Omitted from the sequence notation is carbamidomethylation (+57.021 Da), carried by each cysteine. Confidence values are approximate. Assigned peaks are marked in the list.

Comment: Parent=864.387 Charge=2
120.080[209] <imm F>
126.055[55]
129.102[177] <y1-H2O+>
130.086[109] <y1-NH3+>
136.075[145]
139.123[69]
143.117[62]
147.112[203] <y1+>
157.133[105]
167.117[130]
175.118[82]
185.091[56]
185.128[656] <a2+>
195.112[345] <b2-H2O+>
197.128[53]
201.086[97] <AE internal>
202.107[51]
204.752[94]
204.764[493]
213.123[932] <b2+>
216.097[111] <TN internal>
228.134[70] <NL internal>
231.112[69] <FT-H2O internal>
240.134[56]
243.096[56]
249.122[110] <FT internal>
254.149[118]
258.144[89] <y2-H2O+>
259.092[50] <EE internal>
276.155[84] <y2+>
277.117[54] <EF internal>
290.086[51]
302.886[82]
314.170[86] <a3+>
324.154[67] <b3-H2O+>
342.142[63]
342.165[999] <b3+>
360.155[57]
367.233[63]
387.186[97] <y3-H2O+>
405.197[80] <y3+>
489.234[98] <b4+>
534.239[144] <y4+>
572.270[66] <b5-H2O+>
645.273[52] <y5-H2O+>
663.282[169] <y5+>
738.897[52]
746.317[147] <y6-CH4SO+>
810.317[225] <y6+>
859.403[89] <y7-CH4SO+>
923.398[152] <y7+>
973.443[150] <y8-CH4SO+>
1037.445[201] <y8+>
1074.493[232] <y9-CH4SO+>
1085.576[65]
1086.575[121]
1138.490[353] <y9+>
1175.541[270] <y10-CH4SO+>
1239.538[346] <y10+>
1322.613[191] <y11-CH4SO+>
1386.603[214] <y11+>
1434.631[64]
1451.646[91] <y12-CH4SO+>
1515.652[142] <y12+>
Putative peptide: (ac)-VAEFTTNLM(ox)EEEEK (prob. 0.75); alternatively another sequence or form (prob. 0.25)
Precursor neutral mass: 1726.759 Da

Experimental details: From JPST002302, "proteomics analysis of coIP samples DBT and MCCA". Taxonomy: Mus musculus. Protein digestion was performed with trypsin. Recorded with HCD fragmentation (instrument: Q Exactive).